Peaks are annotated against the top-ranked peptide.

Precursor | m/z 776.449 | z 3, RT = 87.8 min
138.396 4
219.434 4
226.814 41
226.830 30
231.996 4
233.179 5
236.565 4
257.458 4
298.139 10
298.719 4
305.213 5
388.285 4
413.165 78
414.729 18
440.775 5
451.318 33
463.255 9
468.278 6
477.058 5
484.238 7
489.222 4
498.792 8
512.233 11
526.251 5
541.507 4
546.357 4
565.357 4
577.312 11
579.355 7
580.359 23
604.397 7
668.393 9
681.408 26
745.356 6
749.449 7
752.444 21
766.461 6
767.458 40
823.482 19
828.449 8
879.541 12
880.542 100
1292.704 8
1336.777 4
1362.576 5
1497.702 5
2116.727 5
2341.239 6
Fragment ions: int PAE (298.139) | cleaved tag (305.213) | int PAED (413.165) | y1+ (451.318) | b1+ (468.278) | int PAEDV (512.233) | y2+ (580.359) | b3+ (668.393) | y3+ (681.408) | b4-H2O+ (749.449) | y4+ (752.444) | b4+ (767.458) | y5+ (823.482) | b5+ (880.542) | b9+ (1292.704)
Best match: (+304.21)-YLSVIPAEDVIAATEK(+304.21)
Estimated probability: 0.99
Intensity explained: 60%; Cleavages seen: 10 of 15; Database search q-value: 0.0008; Precursor neutral mass: 2326.325 Da; Order taken from the database: L2-S3, P6-D9, V10-I11

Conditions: The protease used was trypsin. Note that the instrument was Orbitrap Fusion Lumos.